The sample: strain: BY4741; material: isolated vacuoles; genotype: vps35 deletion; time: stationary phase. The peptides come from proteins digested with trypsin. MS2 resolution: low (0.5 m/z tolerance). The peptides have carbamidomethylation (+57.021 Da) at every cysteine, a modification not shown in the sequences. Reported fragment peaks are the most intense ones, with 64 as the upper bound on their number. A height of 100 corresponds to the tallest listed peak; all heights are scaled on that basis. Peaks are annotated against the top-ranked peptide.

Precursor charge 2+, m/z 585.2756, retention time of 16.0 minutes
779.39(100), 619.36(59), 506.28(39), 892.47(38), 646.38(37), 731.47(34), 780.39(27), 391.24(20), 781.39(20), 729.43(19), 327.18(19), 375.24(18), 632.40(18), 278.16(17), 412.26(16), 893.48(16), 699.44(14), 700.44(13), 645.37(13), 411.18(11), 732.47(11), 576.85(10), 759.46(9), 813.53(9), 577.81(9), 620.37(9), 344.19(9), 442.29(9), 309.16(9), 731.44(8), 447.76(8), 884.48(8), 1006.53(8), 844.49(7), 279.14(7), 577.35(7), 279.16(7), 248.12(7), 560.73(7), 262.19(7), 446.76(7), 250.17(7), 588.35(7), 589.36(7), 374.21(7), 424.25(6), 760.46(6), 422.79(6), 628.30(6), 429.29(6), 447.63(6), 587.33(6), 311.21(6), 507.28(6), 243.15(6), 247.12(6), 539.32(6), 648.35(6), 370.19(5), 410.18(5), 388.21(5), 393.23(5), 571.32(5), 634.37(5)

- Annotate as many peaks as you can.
  375.24 y3
506.28 y4
619.36 y5
779.39 y6
892.47 y7
446.76 y7²⁺
1006.53 y8
278.16 b2
391.24 b3
374.21 b3-NH3
646.38 b5-H2O
250.17 a2
507.28 y4 13C
620.37 y5 13C
780.39 y6 13C
893.48 y7 13C

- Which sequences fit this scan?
  YNICLMAER (confident, 99%)

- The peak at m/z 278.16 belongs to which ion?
  m/z 278.16 is due to b2, that is, the first 2 residues (YN), charge 1+.

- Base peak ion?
  Ion: y6. m/z: 779.39. Corresponds to the last 6 residues (CLMAER), charge 1+.

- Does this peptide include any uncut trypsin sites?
  There are none.

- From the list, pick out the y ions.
  y3, y4, y5, y6, y7 and y8.